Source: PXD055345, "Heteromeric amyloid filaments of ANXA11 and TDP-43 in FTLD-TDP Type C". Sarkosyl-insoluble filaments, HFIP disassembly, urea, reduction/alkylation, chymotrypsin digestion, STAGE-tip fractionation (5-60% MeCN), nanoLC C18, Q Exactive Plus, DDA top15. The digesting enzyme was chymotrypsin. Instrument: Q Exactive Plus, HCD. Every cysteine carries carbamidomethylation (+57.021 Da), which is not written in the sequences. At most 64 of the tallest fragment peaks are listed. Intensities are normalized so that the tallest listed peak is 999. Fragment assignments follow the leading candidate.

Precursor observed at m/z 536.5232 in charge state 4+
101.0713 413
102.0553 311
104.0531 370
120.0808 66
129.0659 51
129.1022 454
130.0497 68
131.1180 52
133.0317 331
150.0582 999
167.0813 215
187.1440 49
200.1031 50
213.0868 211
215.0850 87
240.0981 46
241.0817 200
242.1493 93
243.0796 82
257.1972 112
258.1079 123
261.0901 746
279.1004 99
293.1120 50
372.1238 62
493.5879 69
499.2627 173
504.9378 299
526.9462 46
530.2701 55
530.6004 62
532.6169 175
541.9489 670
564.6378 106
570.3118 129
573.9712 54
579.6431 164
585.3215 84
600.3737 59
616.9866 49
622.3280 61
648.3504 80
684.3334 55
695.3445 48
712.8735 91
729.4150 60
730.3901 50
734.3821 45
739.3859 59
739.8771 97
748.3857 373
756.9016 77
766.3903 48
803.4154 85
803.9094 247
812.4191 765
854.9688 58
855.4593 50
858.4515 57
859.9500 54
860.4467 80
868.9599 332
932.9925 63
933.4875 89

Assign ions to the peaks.
* 101.0713 = imm(Q)
* 102.0553 = imm(E)
* 104.0531 = imm(M)
* 129.1022 = b2^2
* 150.0582 = y1
* 200.1031 = internal-AQ
* 240.0981 = internal-QE-H2O
* 242.1493 = internal-QI
* 257.1972 = b2
* 258.1079 = internal-QE
* 261.0901 = y2-H2O
* 279.1004 = y2
* 499.2627 = b13^3
* 541.9489 = b14^3
* 579.6431 = b15^3
* 600.3737 = b5
* 622.3280 = b16^3
* 648.3504 = b11^2
* 712.8735 = b12^2
* 729.4150 = b6
* 739.3859 = b13-H2O^2
* 739.8771 = b13-NH3^2
* 748.3857 = b13^2
* 803.4154 = b14-H2O^2
* 803.9094 = b14-NH3^2
* 812.4191 = b14^2
* 858.4515 = b7
* 859.9500 = b15-H2O^2
* 860.4467 = b15-NH3^2
* 868.9599 = b15^2
* 932.9925 = b16^2
* 933.4875 = b16^2 isotope

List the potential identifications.
KKTLEEEAKTHEAQIQEM
Probability correct: 99%